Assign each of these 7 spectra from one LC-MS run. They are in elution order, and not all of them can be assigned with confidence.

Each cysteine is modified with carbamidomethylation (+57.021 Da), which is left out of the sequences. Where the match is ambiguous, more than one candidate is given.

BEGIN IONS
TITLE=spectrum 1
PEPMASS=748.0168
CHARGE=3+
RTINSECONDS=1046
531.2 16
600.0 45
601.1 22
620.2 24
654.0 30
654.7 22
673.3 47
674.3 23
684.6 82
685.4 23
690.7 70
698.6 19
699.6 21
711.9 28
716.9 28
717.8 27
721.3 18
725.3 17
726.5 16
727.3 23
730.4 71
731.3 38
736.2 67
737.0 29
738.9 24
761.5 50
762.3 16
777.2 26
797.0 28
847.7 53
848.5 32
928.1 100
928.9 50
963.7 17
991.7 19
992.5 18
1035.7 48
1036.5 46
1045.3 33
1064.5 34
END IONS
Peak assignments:
- 654.0: y12²⁺
- 847.7: y16²⁺
- 928.1: y17²⁺ +C
- 963.7: y18²⁺ +A
- 1035.7: y20²⁺ +SG
- 690.7: y20³⁺
Call: ATSGACTASQ[Deamidated]PQEAPPKPAEDK (35%); or ATSGACTASQPQ[Deamidated]EAPPKPAEDK (15%)
The peaks do not settle the modification site.

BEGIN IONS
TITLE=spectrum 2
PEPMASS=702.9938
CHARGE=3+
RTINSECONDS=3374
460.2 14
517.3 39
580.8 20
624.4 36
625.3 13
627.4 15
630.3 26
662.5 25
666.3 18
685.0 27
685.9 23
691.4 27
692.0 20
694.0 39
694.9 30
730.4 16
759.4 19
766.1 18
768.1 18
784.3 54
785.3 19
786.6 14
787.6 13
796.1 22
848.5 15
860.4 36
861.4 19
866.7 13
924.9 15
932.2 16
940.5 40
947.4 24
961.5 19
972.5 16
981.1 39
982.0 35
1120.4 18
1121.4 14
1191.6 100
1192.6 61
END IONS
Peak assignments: none
Call: no confident match

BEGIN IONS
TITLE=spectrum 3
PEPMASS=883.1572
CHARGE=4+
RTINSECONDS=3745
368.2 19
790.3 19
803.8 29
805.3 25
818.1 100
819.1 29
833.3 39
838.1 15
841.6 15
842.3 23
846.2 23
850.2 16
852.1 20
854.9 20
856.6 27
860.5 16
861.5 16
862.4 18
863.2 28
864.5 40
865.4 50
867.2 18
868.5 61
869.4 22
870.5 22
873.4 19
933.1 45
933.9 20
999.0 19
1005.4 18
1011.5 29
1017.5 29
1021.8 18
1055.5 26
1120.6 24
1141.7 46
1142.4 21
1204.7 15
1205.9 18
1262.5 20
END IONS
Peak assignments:
- 867.2: y7
- 818.1: y15²⁺
- 868.5: y16²⁺ +T
- 933.1: y17²⁺ +E
- 1055.5: y19²⁺ +NM
- 1141.7: y21²⁺ +GD
- 1205.9: y22²⁺ +E
- 1262.5: y23²⁺ +L
- 842.3: y23³⁺
- 368.2: b3 +M[Oxidation]GY
- 805.3: b7
- 1005.4: b9 +TV
Call: M[Oxidation]GYLPVQTVLEGDNMETPASSPQLSHDDTHSR picked at isotope +1 (85%)

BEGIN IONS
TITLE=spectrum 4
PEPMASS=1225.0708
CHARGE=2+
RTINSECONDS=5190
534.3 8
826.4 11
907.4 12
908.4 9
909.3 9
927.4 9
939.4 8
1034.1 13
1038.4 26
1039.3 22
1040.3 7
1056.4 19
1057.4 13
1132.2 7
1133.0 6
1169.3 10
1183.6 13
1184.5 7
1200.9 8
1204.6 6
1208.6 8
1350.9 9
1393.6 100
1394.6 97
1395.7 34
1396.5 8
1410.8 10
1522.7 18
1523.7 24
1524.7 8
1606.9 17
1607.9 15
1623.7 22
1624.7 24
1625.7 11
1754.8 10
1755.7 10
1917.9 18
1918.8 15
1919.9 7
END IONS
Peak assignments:
- 939.4: y7
- 1183.6: y9 +DE
- 1393.6: y11 +PI
- 1522.7: y12 +E
- 1623.7: y13 +T
- 1754.8: y14 +M
- 1917.9: y15 +Y
- 826.4: b7
- 927.4: b8 +T
- 1056.4: b9 +E
- 909.3: b8-H2O
- 1038.4: b9-H2O
- 1057.4: b9 13C
- 1184.5: y9 13C
- 1394.6: y11 13C
- 1624.7: y13 13C
- 1755.7: y14 13C
- 1918.8: y15 13C
Call: GFEVVYMTEPIDEYCVQ[Deamidated]QLK (45%); or GFEVVYMTEPIDEYCVQQ[Deamidated]LK (40%)
The peaks do not settle the modification site.

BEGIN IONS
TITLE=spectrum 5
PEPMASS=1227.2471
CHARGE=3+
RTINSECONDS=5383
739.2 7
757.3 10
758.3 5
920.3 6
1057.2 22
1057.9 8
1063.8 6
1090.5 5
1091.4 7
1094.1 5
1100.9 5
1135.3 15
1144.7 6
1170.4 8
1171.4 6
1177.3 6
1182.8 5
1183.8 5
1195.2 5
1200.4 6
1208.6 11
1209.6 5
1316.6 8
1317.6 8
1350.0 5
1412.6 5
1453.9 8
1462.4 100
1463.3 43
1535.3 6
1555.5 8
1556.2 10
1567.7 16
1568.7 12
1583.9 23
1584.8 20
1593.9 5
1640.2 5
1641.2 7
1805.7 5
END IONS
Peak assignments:
- 920.3: y8
- 1090.5: y10 +GI
- 1316.6: y12 +PE
- 1805.7: y16
- 1057.2: y19²⁺ +PPL
- 1135.3: y20²⁺ +R
- 1462.4: y25²⁺
- 1555.5: y26²⁺ +W
- 1583.9: y27²⁺ +G
- 1640.2: y28²⁺ +L
- 1094.1: y28³⁺
- 757.3: b7
- 1567.7: b13
- 1100.9: b19²⁺
- 739.2: b7-H2O
- 1208.6: b11-NH3
- 758.3: b7 13C
- 1209.6: b11-NH3 13C
- 1317.6: y12 13C
- 1568.7: b13 13C
Call: N[Deamidated]GEVLGWPENQWRPPLPDNYPEGIDLETDEAK (85%)

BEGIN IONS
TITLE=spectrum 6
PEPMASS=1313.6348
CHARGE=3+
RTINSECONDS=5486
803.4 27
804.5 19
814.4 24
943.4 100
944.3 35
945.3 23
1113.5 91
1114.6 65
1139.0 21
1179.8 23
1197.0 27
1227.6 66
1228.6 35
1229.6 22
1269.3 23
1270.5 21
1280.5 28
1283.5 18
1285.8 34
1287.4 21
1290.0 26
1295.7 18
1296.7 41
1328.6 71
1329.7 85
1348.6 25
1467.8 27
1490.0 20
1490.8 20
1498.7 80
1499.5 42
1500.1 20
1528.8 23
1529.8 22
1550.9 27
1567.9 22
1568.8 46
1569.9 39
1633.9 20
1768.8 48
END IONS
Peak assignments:
- 803.4: y8
- 1113.5: y11 +PNV
- 1227.6: y12 +N
- 1328.6: y13 +T
- 1528.8: y15 +TV
- 1498.7: y29²⁺
- 1633.9: y32²⁺ +AAE
- 814.4: b7
- 943.4: b8 +E
- 1296.7: b24-H2O²⁺
- 1197.0: b22-H2O²⁺ or b22-NH3²⁺
- 944.3: b8 13C
- 1114.6: y11 13C
- 1228.6: y12 13C
- 1529.8: y15 13C
Call: VM[Oxidation]YDFAAEPGNNELTVTEGEIITVTNPNVGGGWLEGK picked at isotope +1 (60%); or VM[Oxidation]YDFAAEPGNNELTVTEGEIITVTN[Deamidated]PNVGGGWLEGK (10%); or VM[Oxidation]YDFAAEPGNNELTVTEGEIITVTNPN[Deamidated]VGGGWLEGK (10%)
Deamidation and a 13C precursor both add about 1 Da.

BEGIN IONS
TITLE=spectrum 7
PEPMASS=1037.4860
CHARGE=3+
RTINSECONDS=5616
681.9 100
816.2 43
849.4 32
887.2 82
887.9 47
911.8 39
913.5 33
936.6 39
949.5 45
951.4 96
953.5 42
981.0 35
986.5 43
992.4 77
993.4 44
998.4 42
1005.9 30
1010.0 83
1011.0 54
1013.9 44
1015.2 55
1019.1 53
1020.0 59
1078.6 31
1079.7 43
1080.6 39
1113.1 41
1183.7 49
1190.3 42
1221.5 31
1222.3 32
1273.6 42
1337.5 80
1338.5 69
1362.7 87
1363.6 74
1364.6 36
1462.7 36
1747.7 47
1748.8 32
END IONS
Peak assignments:
- 951.4: y7
- 1079.7: y8 +Q
- 1362.7: y10 +PW
- 681.9: y10²⁺
- 887.2: y14²⁺
- 936.6: y15²⁺ +V
- 1010.0: y16²⁺ +F
- 1337.5: b11
- 1747.7: b15
- 1338.5: b11 13C
- 1363.6: y10 13C
- 1748.8: b15 13C
Call: NWAWAEDM[Oxidation]AFVPTIVPWQPEYQMQR picked at isotope +1 (85%); or N[Deamidated]WAWAEDM[Oxidation]AFVPTIVPWQPEYQMQR (5%)
Deamidation and a 13C precursor both add about 1 Da.

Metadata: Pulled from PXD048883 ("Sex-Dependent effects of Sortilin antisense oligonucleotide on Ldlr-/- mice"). Material from Mus musculus was analysed. The study tests whether silencing sortilin with an antisense oligonucleotide reduces atherosclerosis and vascular calcification, and whether the effect depends on sex. Male and female Ldlr-deficient mice on a high-fat diet received a control antisense oligonucleotide or the sortilin one for 15 weeks (n=5 per group). Aortic arches were analysed by label-free proteomics. Conditions of this sample: material: aortic arch; genotype: Ldlr knockout; medium: high-fat diet; time: 15 weeks of treatment; treatment: control antisense oligonucleotide (ASO-CT). The enzyme used for digestion was trypsin. MS2 spectra: CID, acquired on Orbitrap Fusion Lumos. Fragment m/z values are accurate only to about 0.5.